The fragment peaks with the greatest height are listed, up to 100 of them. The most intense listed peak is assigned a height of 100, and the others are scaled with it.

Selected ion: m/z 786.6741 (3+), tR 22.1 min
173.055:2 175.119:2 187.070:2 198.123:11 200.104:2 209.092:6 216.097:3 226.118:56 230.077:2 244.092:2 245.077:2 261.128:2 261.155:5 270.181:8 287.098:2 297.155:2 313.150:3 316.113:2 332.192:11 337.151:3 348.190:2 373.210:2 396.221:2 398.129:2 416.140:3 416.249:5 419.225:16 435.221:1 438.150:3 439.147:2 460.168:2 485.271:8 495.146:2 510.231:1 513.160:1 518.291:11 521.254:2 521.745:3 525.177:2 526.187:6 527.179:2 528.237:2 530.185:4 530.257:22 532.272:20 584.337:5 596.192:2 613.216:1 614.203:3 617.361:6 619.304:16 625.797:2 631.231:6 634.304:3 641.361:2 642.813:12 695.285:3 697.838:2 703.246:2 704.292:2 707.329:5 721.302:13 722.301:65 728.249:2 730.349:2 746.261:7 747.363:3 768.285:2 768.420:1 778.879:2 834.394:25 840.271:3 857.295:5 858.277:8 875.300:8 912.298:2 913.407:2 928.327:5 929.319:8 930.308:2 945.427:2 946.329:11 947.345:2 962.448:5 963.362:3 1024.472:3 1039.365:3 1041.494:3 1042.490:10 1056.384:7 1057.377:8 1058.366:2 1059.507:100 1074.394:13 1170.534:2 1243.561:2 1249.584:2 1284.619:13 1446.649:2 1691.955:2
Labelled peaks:
261.155	y2
348.190	y3
435.221	y4
532.272	y5
619.304	y6
747.363	y7
834.394	y8
962.448	y9
1059.507	y10
530.257	y10²⁺
1284.619	y12
642.813	y12²⁺
173.055	b2
230.077	b3
287.098	b4
416.140	b5
530.185	b6
631.231	b7
746.261	b8
875.300	b9
946.329	b10
1074.394	b11
945.427	y9-NH3
1041.494	y10-H2O
1042.490	y10-NH3
521.254	y10-H2O²⁺
521.745	y10-NH3²⁺
1170.534	y11-NH3
634.304	y12-NH3²⁺
697.838	y13-H2O²⁺
398.129	b5-H2O
513.160	b6-NH3
613.216	b7-H2O
614.203	b7-NH3
728.249	b8-H2O
857.295	b9-H2O
858.277	b9-NH3
928.327	b10-H2O
929.319	b10-NH3
1056.384	b11-H2O
1057.377	b11-NH3
187.070	internal-GE
198.123	internal-QP-CO
200.104	internal-AQ
216.097	internal-NT
226.118	internal-QP
244.092	internal-EN
245.077	internal-DE
297.155	internal-AQP
313.150	internal-PQS
316.113	internal-DEA
460.168	internal-ENTD
528.237	internal-PQSQS
Top candidate: DGGGENTDEAQPQPQSQSPSSNK - very strong
Formula: C92H144N30O43
Monoisotopic mass: 2357.0004 Da
Mass error: +0.0 ppm
Explained intensity: 65%
Backbone bonds with an ion: 19 of 22
Protein: Serine/threonine-protein phosphatase 2A 56 kDa regulatory subunit (Ppp2r5d, Q7TNL5)
Residues: 28-50
Residues the ladder does not order: D1-G2, P12-Q13, N22-K23

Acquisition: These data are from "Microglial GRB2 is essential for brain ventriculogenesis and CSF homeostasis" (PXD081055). Sample species: Mus musculus. Recorded for this sample: material: whole brain; genotype: microglia-specific Grb2 knockout (Cx3cr1-Cre Grb2 fl/fl); health: hydrocephalus. For digestion, trypsin was used. Setup: Q Exactive Plus, HCD.